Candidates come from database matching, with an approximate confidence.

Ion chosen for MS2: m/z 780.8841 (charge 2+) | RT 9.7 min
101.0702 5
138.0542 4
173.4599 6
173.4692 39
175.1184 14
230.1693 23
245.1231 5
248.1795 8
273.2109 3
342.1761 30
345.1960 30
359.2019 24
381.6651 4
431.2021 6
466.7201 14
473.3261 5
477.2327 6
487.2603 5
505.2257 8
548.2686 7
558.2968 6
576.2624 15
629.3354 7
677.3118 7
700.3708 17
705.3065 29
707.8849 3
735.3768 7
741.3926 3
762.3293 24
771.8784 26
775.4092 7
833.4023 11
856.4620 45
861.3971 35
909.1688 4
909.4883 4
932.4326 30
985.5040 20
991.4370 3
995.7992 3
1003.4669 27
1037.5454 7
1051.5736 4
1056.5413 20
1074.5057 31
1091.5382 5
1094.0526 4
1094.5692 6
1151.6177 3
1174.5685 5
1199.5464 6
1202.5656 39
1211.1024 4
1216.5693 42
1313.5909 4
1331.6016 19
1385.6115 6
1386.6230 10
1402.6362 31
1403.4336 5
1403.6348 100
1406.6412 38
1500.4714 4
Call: [TMT6plex]-DC[Carbamidomethyl]AEGVAAAQPSR (prob. 99%)
Mods: a TMT 6/10/11-plex tag on the N-terminus and carbamidomethylation on C2
Elemental formula: C60[13C]4H106N19[15N]O23S
Monoisotopic mass: 1559.7565 Da
Explained intensity: 62%
Protein: Vacuolar membrane-associated protein IML1 (CTHT_0033540, G0S5T4)
Location: 2221-2233
Precursor neutral mass: 1559.754 Da
Annotated peaks: [(856.46, "y9"), (1216.57, "y12"), (1202.57, "b10"), (861.40, "b6"), (1074.51, "b9"), (932.43, "b7"), (345.20, "b1"), (342.18, "y3-NH3"), (705.31, "b4"), (1003.47, "b8"), (771.88, "p-H2O++"), (359.20, "y3"), (762.33, "b5"), (230.17, "cleaved tag"), (1056.54, "y11"), (985.50, "y10"), (700.37, "y7"), (576.26, "b3"), (175.12, "y1"), (833.40, "a6"), (505.23, "b2"), (548.27, "a3"), (629.34, "y6"), (677.31, "a4"), (477.23, "a2"), (558.30, "y5"), (1199.55, "y12-NH3"), (101.07, "imm. Q"), (487.26, "y4"), (1174.57, "a10"), (245.12, "y2-NH3")]

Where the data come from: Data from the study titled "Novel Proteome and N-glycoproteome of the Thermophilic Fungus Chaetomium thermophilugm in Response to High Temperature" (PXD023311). The sample material stems from Thermochaetoides thermophila. Sample details: strain: CGMCC 3.17990; material: mycelium; medium: CCM medium; time: 3 days growth; temperature: 30, 50 and 55 °C mixed in one TMT set; fraction: 3. Proteins were cut into peptides with trypsin. Measured on Q Exactive Plus (HCD).